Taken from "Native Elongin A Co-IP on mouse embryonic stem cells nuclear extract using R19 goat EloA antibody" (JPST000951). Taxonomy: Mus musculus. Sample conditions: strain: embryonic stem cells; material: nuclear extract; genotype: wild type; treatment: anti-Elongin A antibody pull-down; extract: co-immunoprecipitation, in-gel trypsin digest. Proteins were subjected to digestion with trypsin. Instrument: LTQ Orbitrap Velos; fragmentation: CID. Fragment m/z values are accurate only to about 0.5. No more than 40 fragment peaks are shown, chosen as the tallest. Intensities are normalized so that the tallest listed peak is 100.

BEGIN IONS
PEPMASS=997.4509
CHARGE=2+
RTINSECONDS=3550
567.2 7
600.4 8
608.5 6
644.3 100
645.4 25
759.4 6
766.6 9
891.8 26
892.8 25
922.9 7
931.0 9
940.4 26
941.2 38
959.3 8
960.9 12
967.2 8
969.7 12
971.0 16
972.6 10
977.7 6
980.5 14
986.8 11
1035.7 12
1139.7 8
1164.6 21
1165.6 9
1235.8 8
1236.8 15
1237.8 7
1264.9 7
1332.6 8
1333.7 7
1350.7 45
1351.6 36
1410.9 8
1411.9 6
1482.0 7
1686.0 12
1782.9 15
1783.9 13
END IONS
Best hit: NPPGFAFVEFEDPRDAAD, 99%
Modifications: none
Elemental formula: C90H124N22O30
Monoisotopic mass: 1992.8854 Da
Precursor mass error: +0.9 ppm
Explained intensity: 59%
Bonds covered: 9 of 17
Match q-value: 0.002
From protein: Serine/arginine-rich splicing factor 3 (Srsf3, P84104)
Residues the ladder does not order: G4-A6, F7-V8, F10-E11, P13-A17
Ions assigned: y6 644.3 | b12 1350.7 | b12 isotope 1351.6 | y17^2+ 940.4 | y6 isotope 645.4 | y10 1164.6 | y16 1782.9 | y16 isotope 1783.9 | y9 1035.7 | y15 1686.0 | y10 isotope 1165.6 | b17^2+ 931.0 | y12 1410.9 | b12-18 1332.6 | b9 959.3 | b11 1235.8 | b6-17 567.2 | y12 isotope 1411.9 | y7 759.4